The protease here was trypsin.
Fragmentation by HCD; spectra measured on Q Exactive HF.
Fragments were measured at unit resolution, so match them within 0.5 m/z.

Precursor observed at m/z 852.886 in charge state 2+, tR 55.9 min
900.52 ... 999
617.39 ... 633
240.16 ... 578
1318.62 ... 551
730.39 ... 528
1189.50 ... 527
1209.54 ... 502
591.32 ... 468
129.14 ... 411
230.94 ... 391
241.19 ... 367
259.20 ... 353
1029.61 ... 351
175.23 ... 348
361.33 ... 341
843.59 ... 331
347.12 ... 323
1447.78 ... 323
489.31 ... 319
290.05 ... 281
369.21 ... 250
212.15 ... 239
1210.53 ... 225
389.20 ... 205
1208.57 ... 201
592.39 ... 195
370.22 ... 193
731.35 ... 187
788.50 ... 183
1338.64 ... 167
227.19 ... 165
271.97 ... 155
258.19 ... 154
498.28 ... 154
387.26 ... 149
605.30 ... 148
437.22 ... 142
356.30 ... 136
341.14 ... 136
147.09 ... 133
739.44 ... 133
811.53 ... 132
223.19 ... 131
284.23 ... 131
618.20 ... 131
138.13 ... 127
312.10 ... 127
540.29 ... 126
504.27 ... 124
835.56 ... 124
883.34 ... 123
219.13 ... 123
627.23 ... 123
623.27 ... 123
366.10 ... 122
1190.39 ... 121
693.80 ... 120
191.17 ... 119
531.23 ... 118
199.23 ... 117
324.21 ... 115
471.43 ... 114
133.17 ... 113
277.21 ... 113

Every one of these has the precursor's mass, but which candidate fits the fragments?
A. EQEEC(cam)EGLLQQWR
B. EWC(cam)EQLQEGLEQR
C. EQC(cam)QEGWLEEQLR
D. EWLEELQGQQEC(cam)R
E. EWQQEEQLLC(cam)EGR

A, that is, EQEEC(cam)EGLLQQWR. Compare the matched b and y ions: 14 for A, 5 for B, 4 for C, 4 for D and 3 for E.

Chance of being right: 0.99
Ions assigned: 175.23 y(1), 361.33 y(2), 489.31 y(3), 617.39 y(4), 730.39 y(5), 843.59 y(6), 900.52 y(7), 1029.61 y(8), 1189.50 y(9), 1318.62 y(10), 1447.78 y(11), 788.50 y(12)^2, 258.19 b(2), 387.26 b(3), 471.43 y(3)-18, 240.16 b(2)-18, 369.21 b(3)-18, 498.28 b(4)-18, 618.20 y(4) iso1, 731.35 y(5) iso1, 1190.39 y(9) iso1